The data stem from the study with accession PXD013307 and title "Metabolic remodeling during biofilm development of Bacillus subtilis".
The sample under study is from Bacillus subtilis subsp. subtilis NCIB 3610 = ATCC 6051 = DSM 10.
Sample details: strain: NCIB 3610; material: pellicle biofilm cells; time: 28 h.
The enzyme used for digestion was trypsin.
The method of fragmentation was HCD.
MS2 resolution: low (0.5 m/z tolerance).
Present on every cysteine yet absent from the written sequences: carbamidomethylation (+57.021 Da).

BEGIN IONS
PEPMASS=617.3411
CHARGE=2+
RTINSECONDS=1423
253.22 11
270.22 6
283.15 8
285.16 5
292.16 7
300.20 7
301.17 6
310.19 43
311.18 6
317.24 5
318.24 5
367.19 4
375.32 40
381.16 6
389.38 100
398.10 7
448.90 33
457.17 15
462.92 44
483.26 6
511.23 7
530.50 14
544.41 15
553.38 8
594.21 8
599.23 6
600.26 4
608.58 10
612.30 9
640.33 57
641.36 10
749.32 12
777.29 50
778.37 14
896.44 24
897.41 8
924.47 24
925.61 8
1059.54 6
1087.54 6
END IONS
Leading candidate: LRQIEHFYK (prob. 99%)
Precursor error: +0.9 ppm | Intensity explained: 75% | Cleavages seen: 7 of 8 | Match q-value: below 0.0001 | Taxon: Bacillus subtilis | Order not shown by the fragments: L1-R2
Labelled peaks:
b2-17	253.22
b2	270.22
y2-18	292.16
y2	310.19
b3-17	381.16
b6^2	389.38
b3	398.10
y3	457.17
b7^2	462.92
b4	511.23
b8^2	544.41
y4	594.21
precursor-18^2	608.58
a5	612.30
b5	640.33
b5 13C	641.36
a6	749.32
b6	777.29
b6 13C	778.37
a7	896.44
b7	924.47
b7 13C	925.61
a8	1059.54
b8	1087.54